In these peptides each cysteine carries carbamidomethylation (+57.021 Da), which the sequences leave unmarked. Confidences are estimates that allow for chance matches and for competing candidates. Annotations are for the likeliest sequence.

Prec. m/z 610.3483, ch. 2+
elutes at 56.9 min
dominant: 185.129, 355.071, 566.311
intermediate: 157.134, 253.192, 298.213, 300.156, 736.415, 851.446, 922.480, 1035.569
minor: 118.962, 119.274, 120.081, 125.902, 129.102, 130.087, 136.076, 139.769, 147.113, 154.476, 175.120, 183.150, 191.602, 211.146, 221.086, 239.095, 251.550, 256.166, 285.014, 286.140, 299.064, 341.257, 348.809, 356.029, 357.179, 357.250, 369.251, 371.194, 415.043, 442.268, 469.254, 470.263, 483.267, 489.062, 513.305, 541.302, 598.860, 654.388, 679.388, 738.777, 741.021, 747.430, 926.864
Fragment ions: immonium F = 120.081, a2 = 157.134, y1 = 175.120, int. IP-CO = 183.150, b2 = 185.129, int. IP = 211.146, int. ALA = 256.166, int. DGI = 286.140, b3 = 298.213, int. LAD = 300.156, a4 = 341.257, int. LADG = 357.179, b4 = 369.251, int. ALAD = 371.194, y3 = 469.254, a6 = 513.305, b6 = 541.302, y4 = 566.311, b7 = 654.388, y5 = 679.388, y6 = 736.415, y7 = 851.446, y8 = 922.480, y9 = 1035.569
Assignment: LALADGIPFFR (prob. 99%)
Elemental formula: C59H90N14O14
Organism: Homo sapiens
Observed mass: 1218.682 Da

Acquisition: Derived from Homo sapiens. Peptides were fragmented with HCD.